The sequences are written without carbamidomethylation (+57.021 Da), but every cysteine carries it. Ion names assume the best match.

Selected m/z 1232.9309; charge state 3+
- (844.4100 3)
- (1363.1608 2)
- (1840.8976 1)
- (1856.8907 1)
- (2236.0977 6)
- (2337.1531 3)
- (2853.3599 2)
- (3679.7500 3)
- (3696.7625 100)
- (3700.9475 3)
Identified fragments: 844.4100 [y8]; 1840.8976 [y17]; 2236.0977 [y21]; 2337.1531 [y22 +T]; 1856.8907 [b18]; 1363.1608 [b26 2+]; 2853.3599 [b27 +Q]; 3696.7625 [precursor]
Candidate: GSDKDTQELSDALTPGQLPLLEDSDVQPGDEALSR - 60%

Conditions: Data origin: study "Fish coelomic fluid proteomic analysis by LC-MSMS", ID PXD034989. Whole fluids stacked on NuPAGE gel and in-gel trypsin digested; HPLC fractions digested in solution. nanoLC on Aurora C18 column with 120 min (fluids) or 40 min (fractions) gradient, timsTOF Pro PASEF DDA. The peptides come from proteins digested with trypsin. Instrument: timsTOF Pro.